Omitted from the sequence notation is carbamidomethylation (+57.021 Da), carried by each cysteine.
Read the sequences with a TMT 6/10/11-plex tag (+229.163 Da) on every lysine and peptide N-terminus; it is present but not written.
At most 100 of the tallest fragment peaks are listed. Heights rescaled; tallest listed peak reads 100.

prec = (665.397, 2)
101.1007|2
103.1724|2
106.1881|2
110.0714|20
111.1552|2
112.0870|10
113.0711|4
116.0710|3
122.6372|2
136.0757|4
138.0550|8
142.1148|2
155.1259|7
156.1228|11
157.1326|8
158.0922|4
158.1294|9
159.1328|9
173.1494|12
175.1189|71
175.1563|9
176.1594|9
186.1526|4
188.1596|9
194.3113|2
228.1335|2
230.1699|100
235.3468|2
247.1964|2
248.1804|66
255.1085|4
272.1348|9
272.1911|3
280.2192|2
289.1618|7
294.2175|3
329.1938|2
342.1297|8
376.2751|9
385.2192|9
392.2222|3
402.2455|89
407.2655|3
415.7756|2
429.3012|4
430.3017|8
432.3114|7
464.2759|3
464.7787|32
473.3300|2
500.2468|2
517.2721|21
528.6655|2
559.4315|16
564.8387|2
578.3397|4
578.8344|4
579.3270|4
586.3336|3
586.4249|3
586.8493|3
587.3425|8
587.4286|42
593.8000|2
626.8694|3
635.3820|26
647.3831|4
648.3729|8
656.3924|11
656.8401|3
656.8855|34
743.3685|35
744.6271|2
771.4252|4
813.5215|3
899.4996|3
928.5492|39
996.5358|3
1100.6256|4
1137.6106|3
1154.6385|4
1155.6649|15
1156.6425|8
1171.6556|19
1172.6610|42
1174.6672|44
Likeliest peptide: KPEDINR
Posterior probability: 95%
Mods: only the fixed ones
Chemical formula: C52[13C]8H102N14[15N]2O17
Theoretical neutral mass: 1328.7818 Da
Cleavages seen: 5 of 6
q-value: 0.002
Precursor neutral mass: 1328.779 Da
Annotation: 112.0870: Imm-R-NH3 | 158.0922: y1-NH3 | 175.1189: y1 | 228.1335: IN internal | 230.1699: tag ion | 272.1348: y2-NH3 | 289.1618: y2 | 342.1297: PED internal | 385.2192: y3-NH3 | 402.2455: y3 | 464.7787: b4 2+ | 500.2468: y4-NH3 | 517.2721: y4 | 559.4315: a1 | 578.3397: b6 2+ | 587.4286: b1 | 656.3924: precursor-H2O 2+ | 656.8855: precursor-NH3 2+ | 743.3685: y6 | 813.5215: b3 | 928.5492: b4

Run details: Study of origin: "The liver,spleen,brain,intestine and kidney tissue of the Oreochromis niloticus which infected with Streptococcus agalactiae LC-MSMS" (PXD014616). Species sampled: Oreochromis niloticus niloticus. Conditions of this sample: fraction: 10. Protease: trypsin. Instrument = Q Exactive; fragmentation = HCD.